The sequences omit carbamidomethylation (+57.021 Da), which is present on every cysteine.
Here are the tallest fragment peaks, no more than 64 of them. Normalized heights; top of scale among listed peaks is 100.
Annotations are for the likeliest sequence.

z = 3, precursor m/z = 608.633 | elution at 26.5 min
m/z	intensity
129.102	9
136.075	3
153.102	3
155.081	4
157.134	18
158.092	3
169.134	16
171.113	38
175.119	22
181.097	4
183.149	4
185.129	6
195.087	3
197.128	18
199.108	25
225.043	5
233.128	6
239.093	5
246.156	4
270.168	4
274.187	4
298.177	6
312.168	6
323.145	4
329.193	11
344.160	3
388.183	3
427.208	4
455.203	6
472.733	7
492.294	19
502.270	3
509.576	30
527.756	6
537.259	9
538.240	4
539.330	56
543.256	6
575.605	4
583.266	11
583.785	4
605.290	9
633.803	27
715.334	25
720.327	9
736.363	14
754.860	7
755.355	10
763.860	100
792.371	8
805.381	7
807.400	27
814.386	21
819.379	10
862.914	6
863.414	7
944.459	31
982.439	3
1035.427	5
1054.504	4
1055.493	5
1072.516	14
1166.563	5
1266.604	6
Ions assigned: immonium Y (136.075) | y1-17 (158.092) | a2 (169.134) | internal-VA (171.113) | y1 (175.119) | internal-PT-18 (181.097) | internal-GH (195.087) | b2 (197.128) | internal-PT (199.108) | y2 (246.156) | b3 (298.177) | internal-GHQ (323.145) | internal-PYGH (455.203) | y8^2 (472.733) | y4 (492.294) | y13^3 (509.576) | y9-18^2 (527.756) | y14^3 (543.256) | y15^3 (575.605) | internal-PYGHQ (583.266) | y10^2 (605.290) | y11^2 (633.803) | y12^2 (715.334) | y6 (736.363) | y13-18^2 (754.860) | y13-18^2 M+1 (755.355) | y13^2 (763.860) | y14-18^2 (805.381) | y7 (807.400) | y14^2 (814.386) | y15^2 (862.914) | y15^2 M+1 (863.414) | y8 (944.459) | y9-18 (1054.504) | y9-17 (1055.493) | y9 (1072.516) | y11 (1266.604)
Match: VPTPYGHQHAEDFVAR [99%]
PTMs: none | Chemical formula: C82H118N24O24 | Calculated mass: 1822.8751 Da | Share of listed intensity explained: 72% | Backbone bonds with an ion: 13 of 15 | Source protein: Acetyltransferase (FRAAL1305, Q0RR56) | Organism: Frankia alni | Order not shown by the fragments: E11-D12, F13-V14

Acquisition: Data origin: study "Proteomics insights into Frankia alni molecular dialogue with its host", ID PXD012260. The specimen is from Frankia alni ACN14a. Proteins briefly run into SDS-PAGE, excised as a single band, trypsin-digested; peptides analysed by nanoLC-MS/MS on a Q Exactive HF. The sample: strain: ACN14a. Proteolysis was carried out with trypsin.